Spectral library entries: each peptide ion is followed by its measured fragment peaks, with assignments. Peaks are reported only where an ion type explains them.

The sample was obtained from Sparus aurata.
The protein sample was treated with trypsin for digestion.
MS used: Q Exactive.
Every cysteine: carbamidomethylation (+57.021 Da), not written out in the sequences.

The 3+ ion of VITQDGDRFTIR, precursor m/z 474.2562
[120.081, 7.3%] immonium F
[158.092, 7.4%] y1-17
[175.119, 36.2%] y1
[185.165, 76.3%] a2
[213.159, 16.6%] b2
[346.713, 28.5%] y5^2+
[432.736, 31.1%] y7^2+
[536.316, 6.7%] y4
[604.804, 100.0%] y10^2+
[652.339, 8.7%] y11-18^2+
[661.342, 32.1%] y11^2+
[962.467, 18.5%] y8-17
Conf.: 0.99

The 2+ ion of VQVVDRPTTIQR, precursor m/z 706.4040
[112.087, 10.5%] immonium R-17
[175.119, 70.1%] y1
[211.108, 8.9%] b2-17
[228.134, 86.3%] b2
[327.202, 23.5%] b3
[426.272, 7.1%] b4
[436.259, 100.0%] y7^2+
[517.311, 8.0%] y4
[697.399, 33.8%] b6
[715.409, 35.1%] y6
[854.488, 11.4%] y7-17
[969.508, 21.5%] y8-17
[1068.574, 20.1%] y9-17
[1081.629, 9.1%] a10
[1109.626, 12.7%] b10
[1167.646, 18.6%] y10-17
[1237.684, 30.6%] b11
Conf.: 0.99

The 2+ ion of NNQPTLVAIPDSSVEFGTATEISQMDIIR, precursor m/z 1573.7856
[229.093, 7.4%] b2
[294.181, 6.8%] internal PTL-18
[312.191, 6.6%] internal PTL
[340.126, 5.9%] b3-17
[357.152, 15.8%] b3
[401.287, 10.6%] y3
[411.261, 8.8%] internal PTLV
[482.297, 15.6%] internal PTLVA
[516.315, 5.4%] y4
[555.251, 3.2%] b5
[595.381, 9.2%] internal PTLVAI
[640.343, 4.0%] a6
[647.354, 3.5%] y5
[650.327, 3.3%] b6-18
[651.308, 6.4%] b6-17
[668.336, 5.8%] b6
[750.379, 9.7%] b7-17
[767.406, 14.2%] b7
[820.433, 4.3%] b8-18
[821.416, 15.2%] b8-17
[838.443, 18.7%] b8
[862.446, 12.4%] y7
[933.519, 4.7%] b9-18
[934.501, 13.0%] b9-17
[951.523, 15.1%] b9
[975.533, 7.8%] y8
[1205.619, 7.4%] y10
[1276.659, 5.6%] y11
[1434.726, 10.6%] y13
[1581.789, 10.2%] y14
[1710.835, 8.1%] y15
[1809.893, 3.2%] y16
[1983.976, 15.4%] y18
[2179.035, 7.1%] y20-17
[2196.051, 100.0%] y20
[2309.134, 7.8%] y21
[2310.146, 12.8%] y21 13C
[2380.154, 20.0%] y22
[2479.223, 5.4%] y23
[2480.240, 9.8%] y23 13C
Conf.: 0.99